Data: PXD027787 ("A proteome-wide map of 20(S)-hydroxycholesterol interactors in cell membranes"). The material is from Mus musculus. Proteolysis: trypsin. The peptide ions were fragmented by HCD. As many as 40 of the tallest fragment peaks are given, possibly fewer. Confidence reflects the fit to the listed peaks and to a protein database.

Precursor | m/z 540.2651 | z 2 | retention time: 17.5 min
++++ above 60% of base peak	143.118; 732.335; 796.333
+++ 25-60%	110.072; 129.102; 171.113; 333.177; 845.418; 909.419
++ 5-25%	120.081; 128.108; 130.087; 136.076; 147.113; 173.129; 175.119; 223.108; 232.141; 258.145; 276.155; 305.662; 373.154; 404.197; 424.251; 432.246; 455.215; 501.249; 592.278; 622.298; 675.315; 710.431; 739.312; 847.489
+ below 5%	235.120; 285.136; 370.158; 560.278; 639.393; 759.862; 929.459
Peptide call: GLLGM(ox)C(cam)VGEK (high)
Modifications: oxidation on M5 and carbamidomethylation on C6; Mass error: +0.5 ppm; Cleavages seen: 8 of 9; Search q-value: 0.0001; Protein: Peptidyl-prolyl cis-trans isomerase FKBP9 (Fkbp9, Q9Z247); Protein positions: 209-218; Protein's organism: Mus musculus; Observed mass: 1078.516 Da; Order not fixed by the main ion series: G1-L2
Peak assignments:
143.118  a2
796.333  y7
732.335  y7-CH4SO
171.113  b2
845.418  y8-CH4SO
333.177  y3
909.419  y8
129.102  y1-H2O
592.278  y5
130.087  y1-NH3
147.113  y1
432.246  y4
739.312  y6
455.215  y8^2
276.155  y2
258.145  y2-H2O
675.315  y6-CH4SO
370.158  y6^2